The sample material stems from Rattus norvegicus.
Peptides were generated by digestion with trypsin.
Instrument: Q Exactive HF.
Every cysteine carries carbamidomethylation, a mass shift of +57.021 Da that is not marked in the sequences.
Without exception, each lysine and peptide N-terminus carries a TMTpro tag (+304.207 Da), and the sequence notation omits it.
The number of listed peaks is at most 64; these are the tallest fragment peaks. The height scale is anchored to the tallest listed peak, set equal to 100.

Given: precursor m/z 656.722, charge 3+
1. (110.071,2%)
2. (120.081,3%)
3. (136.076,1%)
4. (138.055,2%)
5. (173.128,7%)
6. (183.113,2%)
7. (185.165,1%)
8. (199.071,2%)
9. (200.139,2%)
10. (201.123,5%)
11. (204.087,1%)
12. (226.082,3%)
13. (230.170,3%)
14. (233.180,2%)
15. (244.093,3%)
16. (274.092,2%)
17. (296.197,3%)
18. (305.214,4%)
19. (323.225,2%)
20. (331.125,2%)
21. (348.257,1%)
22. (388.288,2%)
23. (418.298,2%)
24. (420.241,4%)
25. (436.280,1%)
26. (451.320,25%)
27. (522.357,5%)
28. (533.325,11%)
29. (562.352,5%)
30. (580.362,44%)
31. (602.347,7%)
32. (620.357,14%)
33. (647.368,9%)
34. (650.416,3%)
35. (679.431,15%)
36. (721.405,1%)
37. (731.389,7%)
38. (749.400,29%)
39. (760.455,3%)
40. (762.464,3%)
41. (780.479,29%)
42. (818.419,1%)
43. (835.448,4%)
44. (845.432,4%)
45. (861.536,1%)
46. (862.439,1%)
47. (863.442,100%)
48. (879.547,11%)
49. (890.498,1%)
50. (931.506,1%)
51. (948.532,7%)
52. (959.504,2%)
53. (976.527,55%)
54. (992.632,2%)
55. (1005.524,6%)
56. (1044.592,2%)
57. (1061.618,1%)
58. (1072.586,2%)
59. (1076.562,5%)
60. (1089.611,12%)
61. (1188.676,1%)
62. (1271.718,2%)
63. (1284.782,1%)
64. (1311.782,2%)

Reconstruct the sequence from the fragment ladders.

Taking the precursor at m/z 656.722 with its charge of 3+, we get a neutral mass of 1967.144 Da.

The y ions, taken from the C-terminus, build up from water plus a proton (19.018):
y1 451.320: +432.302 = K(+304.21)
y2 580.362: +129.042 = E
y3 679.431: +99.069 = V
y4 780.479: +101.048 = T
y5 879.547: +99.068 = V
y6 992.632: +113.085 = L/I
From the end of the y ladder to the whole peptide (MH+): 975.52 = a gap, left open

b series read N-terminus first; origin at a proton (1.007):
b1 420.241: +419.234 = D with the terminal +304.21
b2 533.325: +113.084 = L/I
b3 620.357: +87.032 = S
b4 749.400: +129.043 = E
b5 863.442: +114.042 = N
b6 976.527: +113.085 = L/I
b7 1089.611: +113.084 = L/I
b8 1188.676: +99.065 = V

The assignment is DLSENLLVTVEK, and calculation gives its mass as 1967.144 Da. These steps cannot tell L from I.

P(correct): 99%
Identified fragments:
451.320	y1 +K
580.362	y2 +E
679.431	y3 +V
780.479	y4 +T
879.547	y5 +V
992.632	y6 +L
420.241	b1 +D
533.325	b2 +L
620.357	b3 +S
749.400	b4 +E
863.442	b5 +N
976.527	b6 +L
1089.611	b7 +L
1188.676	b8 +V
562.352	y2-H2O
762.464	y4-H2O
861.536	y5-H2O
602.347	b3-H2O
731.389	b4-H2O
845.432	b5-H2O
959.504	b6-NH3
1072.586	b7-NH3
1271.718	b9-H2O
721.405	a4
835.448	a5
948.532	a6
1061.618	a7
173.128	LS-CO internal
183.113	LS-H2O internal
201.123	LS internal
226.082	EN-H2O internal
244.093	EN internal
331.125	SEN internal
305.214	tag ion